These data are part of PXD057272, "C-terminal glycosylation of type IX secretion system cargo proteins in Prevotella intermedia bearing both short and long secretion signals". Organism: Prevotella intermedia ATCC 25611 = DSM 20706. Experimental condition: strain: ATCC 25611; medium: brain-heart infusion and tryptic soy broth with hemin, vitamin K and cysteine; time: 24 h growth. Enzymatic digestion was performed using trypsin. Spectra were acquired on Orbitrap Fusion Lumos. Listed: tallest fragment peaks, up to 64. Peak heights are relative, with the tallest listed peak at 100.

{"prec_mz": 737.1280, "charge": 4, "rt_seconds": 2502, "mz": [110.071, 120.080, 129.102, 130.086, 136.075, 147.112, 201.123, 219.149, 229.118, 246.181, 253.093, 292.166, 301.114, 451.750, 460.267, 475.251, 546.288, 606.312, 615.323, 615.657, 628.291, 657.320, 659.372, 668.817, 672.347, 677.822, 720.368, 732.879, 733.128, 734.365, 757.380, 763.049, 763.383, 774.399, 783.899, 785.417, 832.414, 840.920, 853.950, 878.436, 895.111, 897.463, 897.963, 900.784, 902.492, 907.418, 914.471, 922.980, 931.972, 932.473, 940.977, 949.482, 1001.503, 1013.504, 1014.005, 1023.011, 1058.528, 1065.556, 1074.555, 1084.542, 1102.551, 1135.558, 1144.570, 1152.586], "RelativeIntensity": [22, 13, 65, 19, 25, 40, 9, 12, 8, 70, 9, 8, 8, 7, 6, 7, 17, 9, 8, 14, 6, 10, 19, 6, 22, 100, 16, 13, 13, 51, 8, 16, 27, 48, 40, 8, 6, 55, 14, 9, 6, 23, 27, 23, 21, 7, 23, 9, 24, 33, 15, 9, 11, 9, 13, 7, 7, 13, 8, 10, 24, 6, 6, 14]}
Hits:
- VFGRPDIESTHDIVNLSYKDIANDVK - 0.99
Calculated mass: 2944.4931 Da
Share of listed intensity explained: 91%
Identified fragments:
mz,ion
110.07,Imm-H
120.08,Imm-F
129.10,y1-H2O
130.09,y1-NH3
136.08,Imm-Y
147.11,y1
201.12,int. LS
219.15,a2
229.12,int. DI
246.18,y2
253.09,int. HD
292.17,int. YK
301.11,int. AND
451.75,y8++
460.27,b4
475.25,y4
546.29,y5
615.32,y16+++
615.66,y16+++ M+1
659.37,y6
668.82,b12-H2O++
672.35,b6
677.82,b12++
732.88,precursor-NH3++++
733.13,precursor-NH3++++ M+1
734.37,b13++
763.05,b20+++
763.38,b20+++ M+1
774.40,y7
783.90,b14++
832.41,b15-NH3++
840.92,b15++
853.95,y15++
897.46,b16++
897.96,b16++ M+1
900.78,b24+++
902.49,y8
914.47,b8
931.97,b17-H2O++
932.47,b17-NH3++
940.98,b17++
949.48,y25+++
1001.50,b9
1013.50,b18-H2O++
1014.01,b18-NH3++
1065.56,y9
1074.56,a10
1084.54,b10-H2O
1102.55,b10
1135.56,y10-NH3
1152.59,y10